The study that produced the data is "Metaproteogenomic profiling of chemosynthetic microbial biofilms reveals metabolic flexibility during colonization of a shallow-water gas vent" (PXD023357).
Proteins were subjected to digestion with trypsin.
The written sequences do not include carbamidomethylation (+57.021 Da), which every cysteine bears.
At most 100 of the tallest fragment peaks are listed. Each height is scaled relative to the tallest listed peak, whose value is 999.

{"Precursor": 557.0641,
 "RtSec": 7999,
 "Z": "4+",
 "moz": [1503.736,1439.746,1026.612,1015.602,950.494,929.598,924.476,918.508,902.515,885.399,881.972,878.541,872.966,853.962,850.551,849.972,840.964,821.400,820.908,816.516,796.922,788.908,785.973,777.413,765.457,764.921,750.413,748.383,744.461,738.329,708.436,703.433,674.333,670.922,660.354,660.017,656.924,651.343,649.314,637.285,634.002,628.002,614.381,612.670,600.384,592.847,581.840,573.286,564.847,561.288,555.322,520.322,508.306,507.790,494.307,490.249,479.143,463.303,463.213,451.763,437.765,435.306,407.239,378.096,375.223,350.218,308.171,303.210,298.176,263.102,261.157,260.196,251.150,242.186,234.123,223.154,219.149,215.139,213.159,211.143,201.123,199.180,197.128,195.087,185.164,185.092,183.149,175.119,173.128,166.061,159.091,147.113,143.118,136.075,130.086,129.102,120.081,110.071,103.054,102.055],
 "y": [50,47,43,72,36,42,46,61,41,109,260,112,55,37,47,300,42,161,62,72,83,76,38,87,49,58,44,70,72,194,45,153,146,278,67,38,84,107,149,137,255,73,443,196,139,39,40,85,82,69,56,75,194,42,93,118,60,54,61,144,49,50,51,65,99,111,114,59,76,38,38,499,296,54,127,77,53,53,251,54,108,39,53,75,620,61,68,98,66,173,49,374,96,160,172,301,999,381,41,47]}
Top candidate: LVIHGLVERPLIFTM(+15.99)DDLK - 99%
Modified residues: oxidation on M15 | Error: -0.7 ppm | Explained intensity: 65% | Bond coverage: 13 of 18 | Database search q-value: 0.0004 | Precursor neutral mass: 2224.227 Da | Stretches of unproven order: L1-V2, V7-L11
Peak assignments: y1 +K 147.11; y2 +L 260.20; y3 +D 375.22; y4 +D 490.25; y5 +M(+15.99) 637.29; y6 +T 738.33; y7 +F 885.40; y13 2+ 796.92; y15 2+ +GL 881.97; y16 2+ +H 950.49; y16 3+ 634.00; b2 +LV 213.16; b4 +IH 463.30; b5 +G 520.32; b11 2+ 614.38; b12 2+ +I 670.92; b13 2+ +F 744.46; y1-H2O 129.10; y1-NH3 130.09; y2-H2O 242.19; y5-CH4SO 573.29; y6-CH4SO 674.33; y7-CH4SO 821.40; y13-CH4SO 2+ 764.92; y15-CH4SO 2+ 849.97; y15-H2O 2+ 872.97; y16-CH4SO 2+ 918.51; b14-H2O 2+ 785.97; a2 185.16; a4 435.31; int PL-CO 183.15; int HG 195.09; int PL 211.14; int IH-CO 223.15; int IH 251.15; int IF 261.16; int IHG 308.17; int VIH 350.22; int M(+15.99)DD 378.10; int VIHG 407.24; int TM(+15.99)DD 479.14; immonium E 102.06; immonium H 110.07; immonium F 120.08